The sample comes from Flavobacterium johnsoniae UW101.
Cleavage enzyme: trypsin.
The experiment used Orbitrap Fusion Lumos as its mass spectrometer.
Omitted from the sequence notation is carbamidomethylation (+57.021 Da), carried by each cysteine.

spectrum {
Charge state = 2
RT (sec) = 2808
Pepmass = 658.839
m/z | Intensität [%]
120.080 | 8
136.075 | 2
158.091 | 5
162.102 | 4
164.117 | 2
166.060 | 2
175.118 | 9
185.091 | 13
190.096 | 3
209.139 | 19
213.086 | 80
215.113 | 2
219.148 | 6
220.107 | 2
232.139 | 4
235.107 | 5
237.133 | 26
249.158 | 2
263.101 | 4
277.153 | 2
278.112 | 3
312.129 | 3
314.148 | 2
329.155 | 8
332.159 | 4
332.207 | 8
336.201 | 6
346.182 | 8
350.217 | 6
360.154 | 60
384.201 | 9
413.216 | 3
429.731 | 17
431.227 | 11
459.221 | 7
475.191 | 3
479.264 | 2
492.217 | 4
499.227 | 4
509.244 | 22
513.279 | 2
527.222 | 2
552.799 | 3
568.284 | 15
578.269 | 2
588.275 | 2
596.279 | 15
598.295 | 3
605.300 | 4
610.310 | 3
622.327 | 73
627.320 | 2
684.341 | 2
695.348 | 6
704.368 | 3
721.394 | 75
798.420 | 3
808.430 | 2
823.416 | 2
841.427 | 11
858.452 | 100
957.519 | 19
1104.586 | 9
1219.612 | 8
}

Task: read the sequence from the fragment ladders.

For precursor m/z 658.839 and charge 2+: neutral mass 1315.663 Da.

Series: y; read from: C-terminus; start: water plus a proton (19.018):
y1 175.118: +156.100 = R
y2 232.139: +57.021 = G
y3 346.182: +114.043 = N
y4 509.244: +163.062 = Y
y5 622.327: +113.083 = L/I
y6 721.394: +99.067 = V
y7 858.452: +137.058 = H
y8 957.519: +99.067 = V
y9 1104.586: +147.067 = F
y10 1219.612: +115.026 = D
Gap between the last y ion and the whole peptide (MH+): 97.06 = P

Reading from the N-terminal end, the b series starts at a proton (1.007):
b2 213.086: +212.079 = a gap that may be D + P (this step gives no order)
b3 360.154: +147.068 = F
b4 459.221: +99.067 = V
b5 596.279: +137.058 = H
b6 695.348: +99.069 = V
b7 808.430: +113.082 = L/I

The matching sequence is PDFVHVLYNGR, which has a calculated mass of 1315.667 Da. Caveat: nothing in these steps tells L from I.

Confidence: 0.99
Annotation: 175.118 y1 +R; 232.139 y2 +G; 346.182 y3 +N; 509.244 y4 +Y; 622.327 y5 +L; 721.394 y6 +V; 858.452 y7 +H; 429.731 y7²⁺; 957.519 y8 +V; 479.264 y8²⁺; 1104.586 y9 +F; 552.799 y9²⁺; 1219.612 y10 +D; 610.310 y10²⁺; 213.086 b2 +PD; 360.154 b3 +F; 459.221 b4 +V; 596.279 b5 +H; 695.348 b6 +V; 808.430 b7 +L; 158.091 y1-NH3; 215.113 y2-NH3; 329.155 y3-NH3; 492.217 y4-NH3; 605.300 y5-NH3; 704.368 y6-NH3; 841.427 y7-NH3; 578.269 b5-H2O; 185.091 a2; 332.159 a3; 431.227 a4; 568.284 a5; 209.139 internal-VH-CO; 235.107 internal-DF-CO; 237.133 internal-VH; 249.158 internal-LY-CO; 263.101 internal-DF; 277.153 internal-LY; 278.112 internal-YN; 336.201 internal-VHV; 350.217 internal-HVL; 384.201 internal-FVH; 499.227 internal-DFVH; 513.279 internal-HVLY; 120.080 immonium F; 136.075 immonium Y